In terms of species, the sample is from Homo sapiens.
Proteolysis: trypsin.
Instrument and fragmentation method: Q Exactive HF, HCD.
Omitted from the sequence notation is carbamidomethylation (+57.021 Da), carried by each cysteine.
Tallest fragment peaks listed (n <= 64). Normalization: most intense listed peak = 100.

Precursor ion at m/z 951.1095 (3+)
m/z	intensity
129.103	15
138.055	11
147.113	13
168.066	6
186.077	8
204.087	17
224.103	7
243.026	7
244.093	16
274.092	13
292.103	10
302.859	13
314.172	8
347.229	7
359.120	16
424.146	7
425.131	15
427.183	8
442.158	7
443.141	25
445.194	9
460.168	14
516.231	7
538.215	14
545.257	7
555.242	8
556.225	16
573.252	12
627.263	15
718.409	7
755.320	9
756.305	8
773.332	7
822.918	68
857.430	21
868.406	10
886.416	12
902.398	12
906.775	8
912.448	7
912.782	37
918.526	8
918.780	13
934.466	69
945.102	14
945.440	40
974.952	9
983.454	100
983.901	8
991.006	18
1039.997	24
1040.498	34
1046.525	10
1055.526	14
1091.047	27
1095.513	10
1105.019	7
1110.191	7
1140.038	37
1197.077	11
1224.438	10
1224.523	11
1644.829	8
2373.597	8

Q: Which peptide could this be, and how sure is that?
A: QDDTLAELPGS(ph)PPEKCDSLGSGVATVK (98%)

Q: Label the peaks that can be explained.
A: 934.466: y(19)-H3PO4^2, 822.918: y(16)^2, 945.440: p-NH3^3, 1140.038: y(22)^2, 1040.498: b(10), 1091.047: y(22)-H3PO4^2, 443.141: b(4)-NH3, 1039.997: y(20)^2, 857.430: y(17)-H3PO4^2, 991.006: y(20)-H3PO4^2, 556.225: b(5)-NH3, 244.093: b(2), 359.120: b(3), 627.263: b(6)-NH3, 129.103: y(1)-H2O, 460.168: b(4), 945.102: p-H2O^3, 1055.526: y(21)-H3PO4^2, 147.113: y(1), 573.252: b(5), 886.416: b(8), 868.406: b(8)-H2O, 1095.513: y(21)-H2O^2, 445.194: DDTL internal, 755.320: b(7)-H2O, 1644.829: y(16), 756.305: b(7)-NH3, 555.242: b(5)-H2O, 918.526: y(10), 314.172: LAE internal, 545.257: a(5), 773.332: b(7), 718.409: y(8), 347.229: y(3), 442.158: b(4)-H2O

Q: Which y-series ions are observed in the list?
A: y1, y3, y8, y10, y16, y20 and y22.

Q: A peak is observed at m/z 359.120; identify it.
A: The peak at m/z 359.120 belongs to b(3), i.e. the first 3 residues (QDD), charge 1+.

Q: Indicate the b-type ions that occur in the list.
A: b2, b3, b4, b5, b7, b8 and b10.

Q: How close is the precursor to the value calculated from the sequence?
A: Calc. m/z 951.1071, error +2.5 ppm.